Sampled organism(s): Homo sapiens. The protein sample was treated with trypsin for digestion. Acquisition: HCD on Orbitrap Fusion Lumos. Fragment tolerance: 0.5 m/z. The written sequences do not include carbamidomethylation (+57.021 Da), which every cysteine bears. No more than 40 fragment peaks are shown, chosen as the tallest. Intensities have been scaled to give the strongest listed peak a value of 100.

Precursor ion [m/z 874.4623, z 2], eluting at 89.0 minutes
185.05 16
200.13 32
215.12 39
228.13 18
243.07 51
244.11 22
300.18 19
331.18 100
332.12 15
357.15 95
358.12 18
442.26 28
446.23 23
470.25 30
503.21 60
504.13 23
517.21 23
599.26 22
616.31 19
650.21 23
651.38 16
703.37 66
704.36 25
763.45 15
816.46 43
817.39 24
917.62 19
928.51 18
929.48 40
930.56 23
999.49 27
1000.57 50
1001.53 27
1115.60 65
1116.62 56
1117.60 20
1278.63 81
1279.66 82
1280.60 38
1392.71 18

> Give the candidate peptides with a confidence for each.
LENLYDALISVADPSK (confident)

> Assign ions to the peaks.
a2+ (215.12); b2+ (243.07); y3+ (331.18); b3+ (357.15); b3+ M+1 (358.12); a4+ (442.26); y4+ (446.23); b4+ (470.25); y5+ (517.21); y6-NH3+ (599.26); y6+ or b5-NH3+ (616.31); y7+ (703.37); y7+ M+1 (704.36); y8+ (816.46); y8+ M+1 (817.39); y9+ (929.48); y9+ M+1 (930.56); y10+ (1000.57); y10+ M+1 (1001.53); y11+ (1115.60); y11+ M+1 (1116.62); y12+ (1278.63)

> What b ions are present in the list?
b2, b3 and b4.

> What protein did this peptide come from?
Dehydrogenase/reductase SDR family member 7C (DHRS7C, A6NNS2), residues 74 to 89.

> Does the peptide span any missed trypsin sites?
Count: 0.